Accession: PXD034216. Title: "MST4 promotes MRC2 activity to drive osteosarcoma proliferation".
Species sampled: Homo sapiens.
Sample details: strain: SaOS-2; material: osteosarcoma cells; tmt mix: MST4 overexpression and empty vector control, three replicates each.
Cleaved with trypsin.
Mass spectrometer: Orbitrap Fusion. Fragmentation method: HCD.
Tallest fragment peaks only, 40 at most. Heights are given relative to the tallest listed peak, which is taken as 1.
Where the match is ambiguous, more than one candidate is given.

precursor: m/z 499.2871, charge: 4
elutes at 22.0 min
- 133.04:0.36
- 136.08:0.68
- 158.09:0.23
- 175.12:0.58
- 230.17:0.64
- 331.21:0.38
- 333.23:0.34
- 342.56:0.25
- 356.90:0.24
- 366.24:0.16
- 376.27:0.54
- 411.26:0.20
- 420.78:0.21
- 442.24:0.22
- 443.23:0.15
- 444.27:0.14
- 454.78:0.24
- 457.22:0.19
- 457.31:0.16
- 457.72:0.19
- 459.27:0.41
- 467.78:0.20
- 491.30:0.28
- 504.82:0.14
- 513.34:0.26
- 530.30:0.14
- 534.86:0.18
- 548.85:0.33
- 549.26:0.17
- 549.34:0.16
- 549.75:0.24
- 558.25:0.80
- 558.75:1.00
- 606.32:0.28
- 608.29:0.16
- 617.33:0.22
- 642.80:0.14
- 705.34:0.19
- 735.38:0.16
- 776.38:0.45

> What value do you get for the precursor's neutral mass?
Using (m/z − 1.00728) × 4, the mass is 1993.119 Da.

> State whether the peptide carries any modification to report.
Yes, the peptide is modified: a TMT 6/10/11-plex tag on the N-terminus, a TMT 6/10/11-plex tag on K2, deamidation on N9 and a TMT 6/10/11-plex tag on K11.

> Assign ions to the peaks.
immonium Y (136.08), cleaved tag (230.17), y1 (376.27), b6++ (548.85), y2 (491.30), y3 (606.32), b5++ (513.34), b5+++ (342.56), b3-NH3++ (420.78), b6+++ (366.24), y4 (735.38), b5-NH3++ (504.82)

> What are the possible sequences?
[TMT6plex]-RK[TMT6plex]NPAAYEN[Deamidated]DK[TMT6plex], 98%

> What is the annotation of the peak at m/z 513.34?
That's b5++ at m/z 513.34, in other words the first 5 residues (RKNPA), charge 2+.